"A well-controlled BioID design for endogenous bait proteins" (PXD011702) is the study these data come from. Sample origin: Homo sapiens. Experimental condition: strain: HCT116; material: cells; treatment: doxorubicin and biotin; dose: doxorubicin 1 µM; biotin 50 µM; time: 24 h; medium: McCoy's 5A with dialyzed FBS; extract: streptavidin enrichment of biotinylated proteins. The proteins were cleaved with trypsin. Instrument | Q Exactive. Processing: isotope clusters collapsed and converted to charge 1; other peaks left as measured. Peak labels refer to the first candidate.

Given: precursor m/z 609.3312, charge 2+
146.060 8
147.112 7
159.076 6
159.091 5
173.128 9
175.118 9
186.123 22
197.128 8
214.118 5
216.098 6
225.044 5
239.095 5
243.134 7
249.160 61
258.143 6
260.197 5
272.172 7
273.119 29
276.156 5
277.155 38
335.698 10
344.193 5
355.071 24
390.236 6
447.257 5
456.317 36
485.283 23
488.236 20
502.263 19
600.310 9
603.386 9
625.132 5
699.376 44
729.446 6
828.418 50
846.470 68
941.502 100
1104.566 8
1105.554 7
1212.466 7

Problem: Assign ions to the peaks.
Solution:
| m/z | ion |
|---|---|
| 175.118 | y1 +R |
| 272.172 | y2 +P |
| 485.283 | y4 +NV |
| 600.310 | y5 +D |
| 699.376 | y6 +V |
| 828.418 | y7 +E |
| 941.502 | y8 +L |
| 1104.566 | y9 +Y |
| 277.155 | b2 +IY |
| 390.236 | b3 +L |
| 249.160 | a2 |
| 186.123 | int. NV-CO |
| 197.128 | int. VP |
| 214.118 | int. NV |
| 243.134 | int. LE |

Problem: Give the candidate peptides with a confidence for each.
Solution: IYLEVDNVPR
Assignment confidence: near certain